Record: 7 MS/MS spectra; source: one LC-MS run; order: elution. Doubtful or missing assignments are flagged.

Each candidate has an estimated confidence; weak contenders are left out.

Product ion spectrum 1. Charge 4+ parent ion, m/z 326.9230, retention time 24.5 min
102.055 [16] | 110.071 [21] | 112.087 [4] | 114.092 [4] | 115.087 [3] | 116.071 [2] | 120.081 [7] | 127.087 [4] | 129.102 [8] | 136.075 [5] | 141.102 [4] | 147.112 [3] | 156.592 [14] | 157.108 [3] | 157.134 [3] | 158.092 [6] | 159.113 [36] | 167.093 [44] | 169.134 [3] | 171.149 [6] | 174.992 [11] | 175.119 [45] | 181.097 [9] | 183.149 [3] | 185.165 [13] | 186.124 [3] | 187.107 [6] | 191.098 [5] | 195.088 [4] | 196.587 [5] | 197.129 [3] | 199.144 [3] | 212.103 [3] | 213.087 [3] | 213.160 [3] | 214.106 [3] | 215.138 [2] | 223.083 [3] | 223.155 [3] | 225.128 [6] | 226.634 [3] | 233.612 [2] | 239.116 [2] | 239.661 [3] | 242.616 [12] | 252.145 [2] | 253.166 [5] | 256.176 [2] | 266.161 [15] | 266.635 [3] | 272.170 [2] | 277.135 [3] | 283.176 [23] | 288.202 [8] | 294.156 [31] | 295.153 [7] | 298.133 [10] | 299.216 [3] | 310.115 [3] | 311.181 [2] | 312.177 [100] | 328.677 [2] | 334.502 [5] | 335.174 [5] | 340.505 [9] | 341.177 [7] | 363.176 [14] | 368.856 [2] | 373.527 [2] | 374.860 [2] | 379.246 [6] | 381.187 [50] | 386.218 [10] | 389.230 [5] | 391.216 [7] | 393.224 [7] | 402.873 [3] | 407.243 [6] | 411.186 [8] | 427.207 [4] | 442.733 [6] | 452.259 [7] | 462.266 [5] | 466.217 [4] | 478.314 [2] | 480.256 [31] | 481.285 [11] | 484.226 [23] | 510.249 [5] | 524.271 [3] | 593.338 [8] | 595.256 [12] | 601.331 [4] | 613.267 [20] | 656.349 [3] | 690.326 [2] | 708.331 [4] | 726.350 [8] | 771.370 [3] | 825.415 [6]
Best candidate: VSVH(+57.02)VIEGDHR [75%]; or (+57.02)-VSVHVIEGDHR [10%]
Same sequence; the site is what is uncertain.
Neutral mass: 1303.663 Da
Interpreted peaks under the best match: y2 (312.18) | internal-SVH(+57.02) (381.19) | y1 (175.12) | a2 (159.11) | internal-VH(+57.02) (294.16) | b4 (480.26) | y4 (484.23) | immonium H (110.07) | y5 (613.27) | immonium E (102.06) | internal-VH(+57.02)-CO (266.16) | y2++ (156.59) | internal-SVH(+57.02)-H2O (363.18) | internal-VI-CO (185.17) | y5-H2O (595.26) | y4++ (242.62) | y5-H2O++ (298.13) | y8+++ (340.51) | y6 (726.35) | internal-VH(+57.02)V (393.22) | a4 (452.26) | y2-NH3 (295.15) | b2 (187.11) | internal-H(+57.02)VI (407.24) | y7 (825.42) | y1-NH3 (158.09) | y8++ (510.25) | y3 (427.21) | immonium R-NH3 (112.09) | y4-H2O (466.22) | internal-VI (213.16) | y3++ (214.11) | y1-H2O (157.11) | internal-GDH (310.12) | y4-H2O++ (233.61) | y9+++ (373.53)

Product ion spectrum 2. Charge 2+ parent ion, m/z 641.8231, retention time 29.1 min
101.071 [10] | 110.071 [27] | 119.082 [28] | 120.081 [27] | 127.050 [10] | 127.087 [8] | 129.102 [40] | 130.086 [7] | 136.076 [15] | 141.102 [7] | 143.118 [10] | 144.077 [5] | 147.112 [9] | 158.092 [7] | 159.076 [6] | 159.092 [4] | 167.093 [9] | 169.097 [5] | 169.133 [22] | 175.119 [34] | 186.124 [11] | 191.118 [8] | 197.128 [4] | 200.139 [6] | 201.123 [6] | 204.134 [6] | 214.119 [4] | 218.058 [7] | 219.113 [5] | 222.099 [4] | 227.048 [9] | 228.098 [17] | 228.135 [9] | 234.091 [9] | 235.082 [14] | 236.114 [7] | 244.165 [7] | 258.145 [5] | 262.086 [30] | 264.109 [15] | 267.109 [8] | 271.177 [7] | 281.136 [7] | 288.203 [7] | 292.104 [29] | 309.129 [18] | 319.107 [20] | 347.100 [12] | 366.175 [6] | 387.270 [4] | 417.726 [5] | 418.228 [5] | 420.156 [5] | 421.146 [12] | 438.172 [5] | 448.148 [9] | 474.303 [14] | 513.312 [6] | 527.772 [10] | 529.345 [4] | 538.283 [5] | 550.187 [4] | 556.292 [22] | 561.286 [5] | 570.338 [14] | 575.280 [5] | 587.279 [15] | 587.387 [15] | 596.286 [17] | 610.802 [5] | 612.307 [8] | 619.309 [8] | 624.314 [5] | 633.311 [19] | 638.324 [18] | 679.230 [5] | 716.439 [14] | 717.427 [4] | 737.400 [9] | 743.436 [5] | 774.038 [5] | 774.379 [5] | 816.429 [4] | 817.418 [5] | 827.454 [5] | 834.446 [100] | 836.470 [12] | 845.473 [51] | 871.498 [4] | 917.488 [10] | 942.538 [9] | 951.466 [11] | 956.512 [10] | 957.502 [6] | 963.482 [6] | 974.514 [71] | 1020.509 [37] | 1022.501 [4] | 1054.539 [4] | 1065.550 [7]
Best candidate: (+57.02)-NHEEEISVLR [85%]
PTMs: carbamidomethylation on the N-terminus; Intensity explained: 31%; Neutral mass: 1281.632 Da
Interpreted peaks: y8 (974.51) | y7 (845.47) | y1 (175.12) | b2-NH3 (292.10) | immonium H (110.07) | y9++ (556.29) | parent-NH3++ (633.31) | b2 (309.13) | y5 (587.39) | y4 (474.30) | b3-NH3 (421.15) | y8-H2O (956.51) | y1-NH3 (158.09) | y2 (288.20) | a2 (281.14) | y2-NH3 (271.18) | b3 (438.17) | a1 (144.08) | y7-H2O (827.45) | b5-NH3 (679.23) | b4-NH3 (550.19) | y3 (387.27)

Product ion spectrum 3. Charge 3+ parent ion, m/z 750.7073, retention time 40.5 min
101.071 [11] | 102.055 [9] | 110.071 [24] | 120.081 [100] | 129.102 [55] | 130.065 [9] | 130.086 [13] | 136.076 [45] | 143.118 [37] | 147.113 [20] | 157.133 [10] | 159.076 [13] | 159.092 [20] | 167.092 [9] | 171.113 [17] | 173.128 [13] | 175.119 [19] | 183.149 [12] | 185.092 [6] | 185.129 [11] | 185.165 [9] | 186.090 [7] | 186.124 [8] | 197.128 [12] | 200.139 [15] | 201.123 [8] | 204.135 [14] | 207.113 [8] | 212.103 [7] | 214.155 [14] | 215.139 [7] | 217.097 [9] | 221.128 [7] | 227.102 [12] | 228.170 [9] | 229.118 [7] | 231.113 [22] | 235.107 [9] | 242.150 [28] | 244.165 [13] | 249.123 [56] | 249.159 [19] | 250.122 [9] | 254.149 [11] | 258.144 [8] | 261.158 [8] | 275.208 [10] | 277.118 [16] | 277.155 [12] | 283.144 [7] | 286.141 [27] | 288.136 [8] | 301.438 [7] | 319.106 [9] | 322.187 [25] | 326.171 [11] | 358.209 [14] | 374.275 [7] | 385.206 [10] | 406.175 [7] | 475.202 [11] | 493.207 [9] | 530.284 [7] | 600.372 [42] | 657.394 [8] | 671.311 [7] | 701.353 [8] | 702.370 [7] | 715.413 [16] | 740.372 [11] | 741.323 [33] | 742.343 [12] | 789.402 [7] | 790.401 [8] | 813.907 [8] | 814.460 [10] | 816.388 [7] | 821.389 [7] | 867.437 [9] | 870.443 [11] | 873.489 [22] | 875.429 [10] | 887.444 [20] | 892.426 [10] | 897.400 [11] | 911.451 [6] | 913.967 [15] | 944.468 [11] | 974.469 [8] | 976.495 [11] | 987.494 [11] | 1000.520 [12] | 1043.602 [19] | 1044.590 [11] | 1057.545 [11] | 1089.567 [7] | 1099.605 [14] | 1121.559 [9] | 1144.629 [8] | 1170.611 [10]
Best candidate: EFFSLFDH(+57.02)AVLGDDPEVKK [40%]; or EFFSLFD(+57.02)HAVLGDDPEVKK [25%]
Same sequence; the site is what is uncertain.
Neutral mass: 2249.100 Da
Interpreted peaks under the best match: immonium F (120.08) | a2 (249.12) | y1-H2O (129.10) | y5 (600.37) | internal-LGD (286.14) | immonium H (110.07) | y1 (147.11) | y8 (887.44) | b2 (277.12) | y16++ (913.97) | y10 (1099.61) | y6++ (358.21) | y1-NH3 (130.09) | y9 (1000.52) | y17++ (987.49) | y15++ (870.44) | internal-PEV (326.17) | y13++ (740.37) | internal-VLGD (385.21) | y2 (275.21) | a1 (102.06) | b4-H2O (493.21) | y14++ (813.91) | b3-H2O (406.18) | y3 (374.28)

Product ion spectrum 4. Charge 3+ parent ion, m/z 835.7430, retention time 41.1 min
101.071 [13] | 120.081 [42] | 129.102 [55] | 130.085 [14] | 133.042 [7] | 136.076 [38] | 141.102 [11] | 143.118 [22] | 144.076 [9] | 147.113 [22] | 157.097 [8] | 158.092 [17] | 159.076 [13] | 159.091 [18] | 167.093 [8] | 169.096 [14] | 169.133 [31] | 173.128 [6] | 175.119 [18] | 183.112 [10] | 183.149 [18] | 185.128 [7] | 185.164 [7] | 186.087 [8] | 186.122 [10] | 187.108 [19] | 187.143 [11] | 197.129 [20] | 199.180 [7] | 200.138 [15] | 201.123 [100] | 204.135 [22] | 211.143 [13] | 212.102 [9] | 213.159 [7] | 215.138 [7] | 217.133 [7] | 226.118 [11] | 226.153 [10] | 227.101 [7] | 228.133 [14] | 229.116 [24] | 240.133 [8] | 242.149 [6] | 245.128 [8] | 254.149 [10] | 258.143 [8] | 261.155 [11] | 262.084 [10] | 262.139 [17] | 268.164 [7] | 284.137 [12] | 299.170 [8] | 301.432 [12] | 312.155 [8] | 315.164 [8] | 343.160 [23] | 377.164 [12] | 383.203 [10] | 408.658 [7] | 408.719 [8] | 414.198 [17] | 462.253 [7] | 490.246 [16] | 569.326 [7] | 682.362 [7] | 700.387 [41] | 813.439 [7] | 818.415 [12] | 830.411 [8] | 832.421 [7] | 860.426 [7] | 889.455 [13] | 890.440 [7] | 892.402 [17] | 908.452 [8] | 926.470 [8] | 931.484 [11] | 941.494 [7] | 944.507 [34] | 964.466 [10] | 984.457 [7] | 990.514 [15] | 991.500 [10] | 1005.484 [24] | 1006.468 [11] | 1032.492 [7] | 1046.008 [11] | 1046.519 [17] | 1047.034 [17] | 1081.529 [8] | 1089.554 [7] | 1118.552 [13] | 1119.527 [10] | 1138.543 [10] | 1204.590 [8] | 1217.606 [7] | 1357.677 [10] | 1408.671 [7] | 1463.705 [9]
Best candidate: DINAYNGDEPKETLPFPIIDDK isolated at M+1 [90%]
PTMs: none; Intensity explained: 40%; Neutral mass: 2504.207 Da (M+1 peak)
Interpreted peaks: a2 (201.12) | y1-H2O (129.10) | immonium F (120.08) | y6 (700.39) | immonium Y (136.08) | y8 (944.51) | b2 (229.12) | b3 (343.16) | y1 (147.11) | b4 (414.20) | y18++ isotope (1046.52) | y2 (262.14) | y4 (490.25) | y1-NH3 (130.09) | y3 (377.16) | y18++ (1046.01) | y20++ (1138.54) | y17++ (964.47) | internal-INA (299.17) | a3 (315.16) | y7-NH3 (830.41) | y19++ (1081.53) | internal-PKETL (569.33) | y6-H2O (682.36)

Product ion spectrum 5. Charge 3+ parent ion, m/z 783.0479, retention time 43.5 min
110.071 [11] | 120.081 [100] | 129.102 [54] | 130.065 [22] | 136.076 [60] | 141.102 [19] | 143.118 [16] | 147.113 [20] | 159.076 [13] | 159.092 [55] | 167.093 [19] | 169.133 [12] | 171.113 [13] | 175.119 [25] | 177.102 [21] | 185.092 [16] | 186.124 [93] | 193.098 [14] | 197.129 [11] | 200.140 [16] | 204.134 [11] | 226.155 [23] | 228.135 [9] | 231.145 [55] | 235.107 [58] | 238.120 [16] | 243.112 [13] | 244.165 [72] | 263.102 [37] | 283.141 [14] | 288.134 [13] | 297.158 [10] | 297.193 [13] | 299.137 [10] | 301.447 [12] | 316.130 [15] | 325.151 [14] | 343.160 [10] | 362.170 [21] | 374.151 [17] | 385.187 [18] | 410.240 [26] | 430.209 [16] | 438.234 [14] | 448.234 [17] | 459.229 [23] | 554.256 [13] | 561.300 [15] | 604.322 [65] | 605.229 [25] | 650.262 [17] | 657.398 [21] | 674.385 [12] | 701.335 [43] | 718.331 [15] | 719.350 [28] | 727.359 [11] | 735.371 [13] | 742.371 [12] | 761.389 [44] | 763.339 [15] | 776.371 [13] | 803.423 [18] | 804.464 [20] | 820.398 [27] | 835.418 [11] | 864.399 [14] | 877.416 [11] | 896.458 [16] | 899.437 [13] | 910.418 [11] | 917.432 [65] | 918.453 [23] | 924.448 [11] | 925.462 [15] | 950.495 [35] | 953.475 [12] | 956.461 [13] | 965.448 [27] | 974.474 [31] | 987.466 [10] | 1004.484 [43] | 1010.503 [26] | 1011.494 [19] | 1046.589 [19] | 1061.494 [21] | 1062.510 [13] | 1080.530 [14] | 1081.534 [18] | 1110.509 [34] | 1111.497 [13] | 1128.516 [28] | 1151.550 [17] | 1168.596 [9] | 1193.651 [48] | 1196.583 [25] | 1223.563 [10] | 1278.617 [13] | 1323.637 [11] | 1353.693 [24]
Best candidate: DFVVQH(+57.02)LNWFSPTDGVIC(+57.02)R [70%]
Neutral mass: 2346.122 Da
Interpreted peaks: immonium F (120.08) | y5 (604.32) | a2 (235.11) | immonium W (159.09) | y9 (1004.48) | y6-H2O (701.34) | b2 (263.10) | y6 (719.35) | y7 (820.40) | b8 (1010.50) | y1 (175.12) | b9 (1196.58) | y8++ (459.23) | b3 (362.17) | y10 (1151.55) | y3 (448.23) | b7 (896.46) | internal-GVIC(+57.02) (430.21) | y8-H2O (899.44) | immonium H (110.07)

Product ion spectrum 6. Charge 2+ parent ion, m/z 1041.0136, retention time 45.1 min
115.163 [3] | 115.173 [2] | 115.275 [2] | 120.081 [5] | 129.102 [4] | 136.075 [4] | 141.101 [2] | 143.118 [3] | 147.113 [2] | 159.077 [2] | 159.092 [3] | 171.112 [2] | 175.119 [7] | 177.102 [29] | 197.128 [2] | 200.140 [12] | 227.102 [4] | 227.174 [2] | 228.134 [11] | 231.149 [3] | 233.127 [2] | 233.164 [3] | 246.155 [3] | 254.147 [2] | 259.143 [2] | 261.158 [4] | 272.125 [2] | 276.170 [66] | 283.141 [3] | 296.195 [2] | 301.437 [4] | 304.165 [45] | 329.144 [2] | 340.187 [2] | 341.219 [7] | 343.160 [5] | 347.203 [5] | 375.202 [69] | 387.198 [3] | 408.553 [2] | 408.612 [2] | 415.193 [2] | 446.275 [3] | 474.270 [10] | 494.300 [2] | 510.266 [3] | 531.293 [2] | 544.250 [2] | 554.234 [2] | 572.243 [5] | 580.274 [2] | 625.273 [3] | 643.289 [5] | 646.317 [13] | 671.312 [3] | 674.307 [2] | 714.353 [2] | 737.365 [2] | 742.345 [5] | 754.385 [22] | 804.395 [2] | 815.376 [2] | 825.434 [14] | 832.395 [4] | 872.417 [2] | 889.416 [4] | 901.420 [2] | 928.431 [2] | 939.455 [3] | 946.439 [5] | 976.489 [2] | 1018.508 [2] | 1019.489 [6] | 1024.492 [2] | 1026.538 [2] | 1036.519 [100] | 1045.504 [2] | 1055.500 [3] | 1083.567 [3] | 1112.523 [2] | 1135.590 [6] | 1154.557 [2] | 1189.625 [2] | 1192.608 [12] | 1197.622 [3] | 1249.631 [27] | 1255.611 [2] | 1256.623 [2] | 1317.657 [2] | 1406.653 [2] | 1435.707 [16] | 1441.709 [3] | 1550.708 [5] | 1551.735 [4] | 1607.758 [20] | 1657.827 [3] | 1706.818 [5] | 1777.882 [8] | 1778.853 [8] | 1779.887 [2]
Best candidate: (+57.02)-FVAVGDWGGVPNAPFYTAR [75%]
Neutral mass: 2080.013 Da
Interpreted peaks: y9 (1036.52) | b3 (375.20) | a2 (276.17) | b2 (304.17) | a1 (177.10) | y12 (1249.63) | y6 (754.39) | y15 (1607.76) | y13 (1435.71) | y7 (825.43) | b6 (646.32) | y11 (1192.61) | internal-AVG (228.13) | b4 (474.27) | y17 (1777.88) | y1 (175.12) | y10 (1135.59) | y9-NH3 (1019.49) | b9 (946.44) | y3 (347.20) | internal-AVGD (343.16) | immonium F (120.08) | y16 (1706.82) | immonium Y (136.08) | b7 (832.40) | b8 (889.42) | y2 (246.16) | immonium W (159.09) | y4 (510.27) | internal-VA-CO (143.12) | internal-PNA (283.14) | y8 (939.46) | a4 (446.28) | internal-VGD (272.13) | y15++ (804.40) | y6-NH3 (737.37) | internal-VA (171.11) | internal-VP (197.13) | b10 (1045.50) | b5 (531.29) | y9-H2O (1018.51) | internal-PFYTA (580.27) | internal-GVP (254.15) | b9-H2O (928.43)

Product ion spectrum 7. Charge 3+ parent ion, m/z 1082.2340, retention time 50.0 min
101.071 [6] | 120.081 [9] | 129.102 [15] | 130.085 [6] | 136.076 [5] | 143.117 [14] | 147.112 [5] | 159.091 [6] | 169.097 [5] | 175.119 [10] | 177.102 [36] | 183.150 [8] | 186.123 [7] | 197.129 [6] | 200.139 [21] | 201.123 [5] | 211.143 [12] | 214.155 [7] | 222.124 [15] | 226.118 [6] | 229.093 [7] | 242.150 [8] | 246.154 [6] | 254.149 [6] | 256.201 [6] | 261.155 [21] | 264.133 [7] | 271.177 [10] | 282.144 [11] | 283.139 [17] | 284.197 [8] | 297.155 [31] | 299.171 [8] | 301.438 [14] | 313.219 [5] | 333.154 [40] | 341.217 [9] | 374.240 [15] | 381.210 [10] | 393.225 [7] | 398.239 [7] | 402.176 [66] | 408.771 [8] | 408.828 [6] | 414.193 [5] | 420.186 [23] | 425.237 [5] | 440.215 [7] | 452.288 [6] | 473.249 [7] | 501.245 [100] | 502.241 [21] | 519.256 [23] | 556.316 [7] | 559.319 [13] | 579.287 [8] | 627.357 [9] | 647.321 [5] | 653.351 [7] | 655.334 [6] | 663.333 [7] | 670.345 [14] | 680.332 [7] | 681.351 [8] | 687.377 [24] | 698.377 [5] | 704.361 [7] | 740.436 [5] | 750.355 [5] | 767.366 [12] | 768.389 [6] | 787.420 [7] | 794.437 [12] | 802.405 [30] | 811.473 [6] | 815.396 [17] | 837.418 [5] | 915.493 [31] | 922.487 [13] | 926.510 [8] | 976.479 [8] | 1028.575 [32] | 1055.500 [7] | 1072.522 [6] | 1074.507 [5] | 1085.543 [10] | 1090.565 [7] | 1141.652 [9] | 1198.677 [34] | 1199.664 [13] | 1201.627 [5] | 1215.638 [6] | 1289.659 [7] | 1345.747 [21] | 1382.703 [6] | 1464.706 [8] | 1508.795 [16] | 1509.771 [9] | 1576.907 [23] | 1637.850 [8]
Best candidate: (+57.02)-FQSVPAQPGQTSPLLQYFGILLDQGQLNK [75%]
Neutral mass: 3243.680 Da
Interpreted peaks: b4-H2O (501.25) | b3-H2O (402.18) | b2 (333.15) | a1 (177.10) | y11 (1198.68) | y9 (1028.58) | internal-PAQ (297.16) | y8 (915.49) | y7 (802.41) | y6 (687.38) | b3 (420.19) | b4 (519.26) | y12 (1345.75) | y2 (261.16) | internal-QPG (283.14) | b7 (815.40) | y13 (1508.80) | y1-H2O (129.10) | y3 (374.24) | y6-NH3 (670.35) | y5 (559.32) | internal-PL (211.14) | y10 (1141.65) | immonium F (120.08) | internal-LQ (242.15) | internal-GQL (299.17) | internal-GIL (284.20) | internal-PL-CO (183.15) | internal-PAQPGQ (579.29) | internal-LQ-CO (214.16) | y22++ (1215.64) | y1-NH3 (130.09) | internal-QP (226.12) | immonium Q (101.07) | internal-VP (197.13) | internal-PLLQ (452.29) | y1 (147.11) | immonium Y (136.08) | internal-PA (169.10)

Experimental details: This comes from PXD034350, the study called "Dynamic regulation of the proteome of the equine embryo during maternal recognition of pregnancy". Species sampled: Equus caballus. Proteins were subjected to digestion with trypsin. MS instrument: Q Exactive HF | fragmentation: HCD.